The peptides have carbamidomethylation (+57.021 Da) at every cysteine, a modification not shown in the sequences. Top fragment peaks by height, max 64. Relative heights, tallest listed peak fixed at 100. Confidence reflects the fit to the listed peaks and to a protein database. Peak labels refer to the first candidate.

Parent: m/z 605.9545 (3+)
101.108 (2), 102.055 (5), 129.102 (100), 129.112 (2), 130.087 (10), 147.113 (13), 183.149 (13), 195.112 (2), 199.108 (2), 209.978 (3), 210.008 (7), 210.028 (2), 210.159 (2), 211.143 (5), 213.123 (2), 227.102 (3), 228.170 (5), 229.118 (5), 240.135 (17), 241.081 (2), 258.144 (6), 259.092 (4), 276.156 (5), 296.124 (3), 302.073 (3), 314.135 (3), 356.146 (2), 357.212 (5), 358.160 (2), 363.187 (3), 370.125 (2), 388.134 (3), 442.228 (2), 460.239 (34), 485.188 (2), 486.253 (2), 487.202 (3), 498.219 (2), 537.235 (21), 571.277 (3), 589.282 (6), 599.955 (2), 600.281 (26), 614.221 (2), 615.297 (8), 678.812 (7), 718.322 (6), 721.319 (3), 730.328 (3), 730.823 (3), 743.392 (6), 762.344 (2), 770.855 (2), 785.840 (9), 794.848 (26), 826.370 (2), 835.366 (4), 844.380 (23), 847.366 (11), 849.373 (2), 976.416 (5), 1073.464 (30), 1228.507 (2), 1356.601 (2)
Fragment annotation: 147.113 y(1) +K, 276.156 y(2) +E, 363.187 y(3) +S, 460.239 y(4) +P, 589.282 y(5) +E, 718.322 y(6) +E, 847.366 y(7) +E, 976.416 y(8) +E, 1073.464 y(9) +P, 537.235 y(9)^2, 730.328 y(12)^2 +EEK, 794.848 y(13)^2 +E, 844.380 y(14)^2 +V, 228.170 b(2) +KV, 357.212 b(3) +E, 486.253 b(4) +E, 615.297 b(5) +E, 743.392 b(6) +K, 1356.601 b(11), 678.812 b(11)^2, 770.855 b(13)^2 +PS, 835.366 b(14)^2 +E, 129.102 y(1)-H2O, 130.087 y(1)-NH3, 258.144 y(2)-H2O, 442.228 y(4)-H2O, 571.277 y(5)-H2O, 721.319 y(12)-H2O^2, 785.840 y(13)-H2O^2, 210.159 b(2)-H2O, 211.143 b(2)-NH3, 762.344 b(13)-NH3^2, 826.370 b(14)-H2O^2, 101.108 a(1), 599.955 precursor-H2O^3, 600.281 precursor-NH3^3, 199.108 internal-PE-CO, 227.102 internal-PE, 229.118 internal-VE, 241.081 internal-EE-H2O, 259.092 internal-EE, 296.124 internal-EPS-H2O, 314.135 internal-EPS, 356.146 internal-PEE, 358.160 internal-VEE, 370.125 internal-EEE-H2O, 388.134 internal-EEE, 485.188 internal-PEEE, 487.202 internal-VEEE, 102.055 immonium E, 730.823 y(12)^2 isotope
Rank 1: KVEEEKPEEEEPSEK (99%)
Molecular formula: C76H122N18O33 | Monoisotopic mass: 1814.8422 Da | Explained intensity: 89% | Cleavages seen: 14 of 14 | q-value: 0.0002 | Measured neutral mass: 1814.842 Da | Order not shown by the fragments: none

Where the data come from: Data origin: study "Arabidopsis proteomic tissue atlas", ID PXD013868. Derived from Arabidopsis thaliana. Sample conditions: strain: Columbia-0; genotype: wild type. The proteins were cleaved with trypsin. These are HCD spectra acquired on Q Exactive HF.